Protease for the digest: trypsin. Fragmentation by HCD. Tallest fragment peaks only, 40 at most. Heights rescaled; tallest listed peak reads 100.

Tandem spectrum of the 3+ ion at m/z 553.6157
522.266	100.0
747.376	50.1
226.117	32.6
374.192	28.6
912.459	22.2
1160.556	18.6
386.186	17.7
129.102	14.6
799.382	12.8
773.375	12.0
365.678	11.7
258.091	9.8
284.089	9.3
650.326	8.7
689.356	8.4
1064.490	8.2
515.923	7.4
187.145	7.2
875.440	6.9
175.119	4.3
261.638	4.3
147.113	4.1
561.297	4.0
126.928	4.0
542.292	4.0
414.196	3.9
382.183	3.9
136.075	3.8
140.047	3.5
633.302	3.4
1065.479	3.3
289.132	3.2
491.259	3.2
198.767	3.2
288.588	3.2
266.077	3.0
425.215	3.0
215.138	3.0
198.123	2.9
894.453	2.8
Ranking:
  LPC[+57.0215]KPSTGAPQPSYR	99%
Modifications: carbamidomethylation on C3 | Molecular formula: C72H115N21O22S | Theoretical neutral mass: 1657.8246 Da | Precursor mass error: +0.4 ppm | Matched intensity: 78% | Bond coverage: 8 of 14 | Observed mass: 1657.825 Da | Residues the ladder does not order: P2-K4, P5-T7, G8-A9, S13-Y14
What each peak is:
522.266	100.0 [y4]
747.376	50.1 [y6]
226.117	32.6 [int(PQ)]
374.192	28.6 [y6(2+)]
912.459	22.2 [b9]
1160.556	18.6 [y11]
386.186	17.7 [int(PC[+57.0215]K)]
129.102	14.6 [?]
799.382	12.8 [?]
773.375	12.0 [y14(2+)]
365.678	11.7 [y6-NH3(2+)]
258.091	9.8 [int(PC[+57.0215])]
284.089	9.3 [?]
650.326	8.7 [y5]
689.356	8.4 [?]
1064.490	8.2 [?]
515.923	7.4 [y14(3+)]
187.145	7.2 [?]
875.440	6.9 [y8]
175.119	4.3 [y1]
261.638	4.3 [y4(2+)]
147.113	4.1 [?]
561.297	4.0 [?]
126.928	4.0 [?]
542.292	4.0 [?]
414.196	3.9 [int(PSTGA)]
382.183	3.9 [?]
136.075	3.8 [immonium Y]
140.047	3.5 [?]
633.302	3.4 [y5-NH3]
1065.479	3.3 [?]
289.132	3.2 [int(C[+57.0215]K)]
491.259	3.2 [?]
198.767	3.2 [?]
288.588	3.2 [?]
266.077	3.0 [?]
425.215	3.0 [y3]
215.138	3.0 [?]
198.123	2.9 [int(PQ-CO)]
894.453	2.8 [b9-H2O]